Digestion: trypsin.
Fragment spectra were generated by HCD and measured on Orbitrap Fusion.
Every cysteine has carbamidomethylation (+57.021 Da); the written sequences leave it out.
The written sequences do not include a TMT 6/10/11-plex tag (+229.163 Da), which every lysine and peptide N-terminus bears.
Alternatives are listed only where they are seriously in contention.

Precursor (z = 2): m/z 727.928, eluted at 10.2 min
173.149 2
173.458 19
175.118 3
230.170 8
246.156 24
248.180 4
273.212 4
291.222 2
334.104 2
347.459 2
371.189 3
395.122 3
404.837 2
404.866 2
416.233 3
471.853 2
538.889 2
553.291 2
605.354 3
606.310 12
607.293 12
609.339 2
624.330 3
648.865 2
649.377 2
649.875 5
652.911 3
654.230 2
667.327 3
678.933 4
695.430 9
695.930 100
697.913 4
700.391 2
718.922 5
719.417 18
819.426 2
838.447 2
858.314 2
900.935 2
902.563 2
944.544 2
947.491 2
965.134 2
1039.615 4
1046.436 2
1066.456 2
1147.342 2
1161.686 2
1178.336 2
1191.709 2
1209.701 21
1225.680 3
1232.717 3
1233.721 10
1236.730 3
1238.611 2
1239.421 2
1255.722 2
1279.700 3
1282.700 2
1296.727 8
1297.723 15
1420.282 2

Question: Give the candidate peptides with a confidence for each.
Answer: GEHALKDAR
Conf.: confident

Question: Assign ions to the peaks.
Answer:
| m/z | ion |
|---|---|
| 246.156 | y2 |
| 1209.701 | b7 |
| 719.417 | parent-NH3²⁺ |
| 606.310 | b4-H2O |
| 230.170 | whole tag |
| 718.922 | parent-H2O²⁺ |
| 1039.615 | y7 |
| 605.354 | b7²⁺ |
| 175.118 | y1 |
| 416.233 | b2 |
| 624.330 | b4 |
| 902.563 | y6 |
| 553.291 | b3 |

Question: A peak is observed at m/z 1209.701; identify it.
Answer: m/z 1209.701 corresponds to b7, i.e. the first 7 residues (GEHALKD), charge 1+.